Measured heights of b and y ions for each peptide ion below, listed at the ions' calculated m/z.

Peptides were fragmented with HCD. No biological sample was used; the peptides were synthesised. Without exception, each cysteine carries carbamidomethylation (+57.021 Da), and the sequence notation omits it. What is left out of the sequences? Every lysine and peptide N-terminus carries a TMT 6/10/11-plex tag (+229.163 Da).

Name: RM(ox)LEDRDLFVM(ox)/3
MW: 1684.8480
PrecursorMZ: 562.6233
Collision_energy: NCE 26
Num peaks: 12
166.0532 81 y1
265.1216 31 y2
267.1570 6 b2++
388.2203 12 b4++
445.7338 31 b5++
525.2741 19 y4
581.2979 56 b7++
637.8398 12 b8++
711.3741 62 b9++
760.9083 100 b10++
796.4022 19 y6
1153.5558 6 y9

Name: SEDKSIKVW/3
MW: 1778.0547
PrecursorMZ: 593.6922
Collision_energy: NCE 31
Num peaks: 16
205.0972 1 y1
317.2022 5 b1
446.2448 8 b2
459.7685 7 b4++
503.2845 8 b5++
559.8265 13 b6++
561.2718 55 b3
609.9023 100 y6++
661.4235 18 y3
667.4158 15 y7++
731.9371 10 y8++
738.4554 4 b7++
774.5075 4 y4
787.9897 2 b8++
861.5396 5 y5
1118.6458 2 b6

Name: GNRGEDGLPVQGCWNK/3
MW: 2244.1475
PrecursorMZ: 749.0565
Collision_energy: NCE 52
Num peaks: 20
279.1715 12 b3++
287.1917 22 b1
307.6822 5 b4++
372.2035 16 b5++
376.2757 50 y1
401.2346 26 b2
429.7170 100 b6++
458.2277 40 b7++
490.3187 36 y2
514.7698 8 b8++
563.2961 5 b9++
614.3572 3 b4
676.3979 6 y3
743.3998 11 b5
816.4061 2 y12++
836.4286 2 y4
858.4267 38 b6
893.4501 2 y5
915.4482 15 b7
1028.5322 4 b8

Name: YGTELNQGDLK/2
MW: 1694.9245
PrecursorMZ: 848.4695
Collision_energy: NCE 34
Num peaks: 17
376.2757 70 y1
393.2336 34 b1
450.2550 14 b2
489.3598 100 y2
551.3027 14 b3
604.3867 9 y3
652.3564 10 y10++
661.4082 35 y4
680.3453 43 b4
789.4668 21 y5
793.4293 20 b5
903.5097 15 y6
907.4723 22 b6
1035.5309 17 b7
1207.5792 70 b9
1303.7056 22 y10
1320.6633 11 b10

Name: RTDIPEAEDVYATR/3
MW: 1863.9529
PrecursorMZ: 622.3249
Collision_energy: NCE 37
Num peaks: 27
175.1190 9 y1
193.6393 1 b1++
244.1631 1 b2++
276.1666 2 y2
301.6766 100 b3++
347.2037 5 y3
358.2186 6 b4++
406.7450 5 b5++
471.2663 15 b6++
506.7849 5 b7++
510.2671 11 y4
571.3062 5 b8++
575.7724 2 y10++
602.3459 16 b3
609.3355 19 y5
628.8196 30 b9++
678.3538 7 b10++
715.4300 5 b4
724.3624 11 y6
759.8855 3 b11++
853.4050 8 y7
924.4421 14 y8
941.5254 3 b6
1053.4847 7 y9
1150.5375 14 y10
1256.6320 3 b9
1263.6216 7 y11

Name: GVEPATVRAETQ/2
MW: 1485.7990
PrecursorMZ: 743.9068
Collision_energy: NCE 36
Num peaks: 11
287.1917 44 b1
386.2601 56 b2
515.3027 100 b3
604.3049 11 y5
683.3926 22 b5
703.3734 6 y6
784.4402 33 b6
804.4210 6 y7
883.5087 17 b7
972.5109 67 y9
1101.5535 11 y10

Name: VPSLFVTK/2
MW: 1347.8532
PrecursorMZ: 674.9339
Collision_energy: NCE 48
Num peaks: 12
329.2386 100 b1
376.2757 48 y1
426.2914 3 b2
477.3234 53 y2
513.3234 11 b3
576.3918 20 y3
626.4075 9 b4
723.4603 12 y4
773.4759 5 b5
836.5443 3 y5
923.5764 3 y6
1020.6291 6 y7

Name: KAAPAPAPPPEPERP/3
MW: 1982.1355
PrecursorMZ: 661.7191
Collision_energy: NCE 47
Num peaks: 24
116.0706 6 y1
272.1717 16 y2
294.2177 27 b1++
329.7362 43 b2++
362.6848 7 y6++
365.2548 100 b3++
401.2143 11 y3
411.2112 24 y7++
413.7812 20 b4++
449.2997 53 b5++
498.2671 54 y4
533.3447 11 b7++
587.4281 35 b1
627.3097 12 y5
658.4652 33 b2
724.3624 52 y6
729.5023 34 b3
821.4152 35 y7
826.5551 5 b4
897.5922 12 b5
918.4680 15 y8
989.5051 5 y9
1086.5579 9 y10
1254.6477 4 y12

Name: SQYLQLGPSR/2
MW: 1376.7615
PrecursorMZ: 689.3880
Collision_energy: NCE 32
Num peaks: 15
175.1190 77 y1
317.2022 22 b1
359.2037 16 y3
416.2252 27 y4
445.2608 29 b2
529.3093 14 y5
608.3242 27 b3
657.3679 100 y6
721.4082 40 b4
770.4519 20 y7
849.4668 69 b5
933.5153 36 y8
962.5508 33 b6
1019.5723 50 b7
1061.5739 22 y9

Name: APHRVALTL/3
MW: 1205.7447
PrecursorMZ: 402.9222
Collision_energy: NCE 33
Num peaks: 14
132.1019 37 y1
233.1496 16 y2
268.1631 2 b3++
301.2073 15 b1
346.2137 23 b4++
395.7479 14 b5++
398.2601 2 b2
417.2708 34 y4
431.2664 100 b6++
487.8085 84 b7++
535.3190 3 b3
538.3323 23 b8++
790.4885 2 b5
861.5256 3 b6

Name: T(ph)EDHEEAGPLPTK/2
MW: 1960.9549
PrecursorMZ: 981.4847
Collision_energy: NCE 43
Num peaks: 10
376.2757 49 y1
411.1842 4 b1
477.3234 11 y2
525.7026 1 b6++
574.3762 100 y3
655.2538 3 b3
687.4603 4 y4
784.5130 7 y5
841.5345 9 y6
912.5716 6 y7